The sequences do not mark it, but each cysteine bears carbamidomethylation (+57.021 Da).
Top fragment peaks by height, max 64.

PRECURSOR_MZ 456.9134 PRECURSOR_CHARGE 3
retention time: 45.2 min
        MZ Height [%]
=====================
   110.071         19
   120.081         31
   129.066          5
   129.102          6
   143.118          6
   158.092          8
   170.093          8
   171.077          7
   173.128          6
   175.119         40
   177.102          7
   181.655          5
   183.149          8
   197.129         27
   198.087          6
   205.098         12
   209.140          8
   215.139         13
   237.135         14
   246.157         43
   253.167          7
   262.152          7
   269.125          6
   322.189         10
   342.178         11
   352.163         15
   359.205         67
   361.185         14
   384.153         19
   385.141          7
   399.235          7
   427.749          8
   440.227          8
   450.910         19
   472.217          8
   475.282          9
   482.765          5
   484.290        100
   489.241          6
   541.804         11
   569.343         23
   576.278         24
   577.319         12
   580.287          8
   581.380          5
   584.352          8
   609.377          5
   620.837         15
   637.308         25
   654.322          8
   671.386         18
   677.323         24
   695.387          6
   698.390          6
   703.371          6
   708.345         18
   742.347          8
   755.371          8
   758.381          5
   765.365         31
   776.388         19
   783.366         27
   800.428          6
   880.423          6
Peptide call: QSADIREPIPSR 99%
Modifications: none; Molecular formula: C57H97N19O20; Calculated mass: 1367.7157 Da; Intensity explained: 45%; Protein match: Pyrrolidone-carboxylate peptidase (pcp, P9WIJ5); Residues: 208-219; Measured neutral mass: 1367.718 Da; Residues the ladder does not order: P8-I9
Peak annotations:
484.290: y8 2+
359.205: y3
175.119: y1
783.366: b7-NH3
569.343: y5
450.910: prec-H2O 3+
384.153: b4-H2O
620.837: y11 2+
577.319: y10 2+
342.178: y3-NH3
541.804: y9 2+
475.282: y8-H2O 2+
654.322: b6-NH3
158.092: y1-NH3
427.749: y7 2+
385.141: b4-NH3
262.152: y2
399.235: internal IRE
269.125: b3-H2O
698.390: y6
880.423: b8-NH3
198.087: b2-H2O

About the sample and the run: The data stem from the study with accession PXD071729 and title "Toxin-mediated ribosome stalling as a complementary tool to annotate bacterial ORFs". Sample: Mycobacterium tuberculosis H37Rv. Peptides were generated by digestion with trypsin. Acquisition was done on Orbitrap Eclipse.